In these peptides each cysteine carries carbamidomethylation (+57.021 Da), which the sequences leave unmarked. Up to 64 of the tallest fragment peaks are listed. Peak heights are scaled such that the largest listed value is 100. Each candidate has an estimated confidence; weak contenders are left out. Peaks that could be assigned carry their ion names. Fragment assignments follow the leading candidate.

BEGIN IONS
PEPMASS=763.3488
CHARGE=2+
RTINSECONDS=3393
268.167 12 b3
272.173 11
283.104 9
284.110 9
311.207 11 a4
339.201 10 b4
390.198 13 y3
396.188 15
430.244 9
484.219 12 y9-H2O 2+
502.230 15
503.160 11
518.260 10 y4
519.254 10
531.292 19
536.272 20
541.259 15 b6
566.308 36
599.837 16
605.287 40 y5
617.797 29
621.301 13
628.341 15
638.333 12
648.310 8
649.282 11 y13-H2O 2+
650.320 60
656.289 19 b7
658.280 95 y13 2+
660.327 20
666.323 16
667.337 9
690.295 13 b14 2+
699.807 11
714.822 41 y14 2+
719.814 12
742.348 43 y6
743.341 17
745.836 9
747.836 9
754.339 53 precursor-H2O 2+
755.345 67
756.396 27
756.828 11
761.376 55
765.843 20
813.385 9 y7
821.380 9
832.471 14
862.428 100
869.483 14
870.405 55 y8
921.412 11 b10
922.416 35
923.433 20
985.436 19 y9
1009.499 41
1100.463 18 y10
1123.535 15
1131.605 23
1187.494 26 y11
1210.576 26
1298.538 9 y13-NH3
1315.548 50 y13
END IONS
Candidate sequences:
* PIGASDDGAHSQNEK | 99%
Molecular formula: C61H96N20O26
Monoisotopic mass: 1524.6805 Da
Error: +1.7 ppm
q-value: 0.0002
Neutral mass: 1524.683 Da
Cleavage: one end was not made by the enzyme
Stretches of unproven order: N13-E14

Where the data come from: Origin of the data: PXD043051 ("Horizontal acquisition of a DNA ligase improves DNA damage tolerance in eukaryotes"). Organism(s): Adineta vaga. Experimental condition: material: whole animal soluble protein extract. Digested with trypsin. The measurements were made on timsTOF Pro.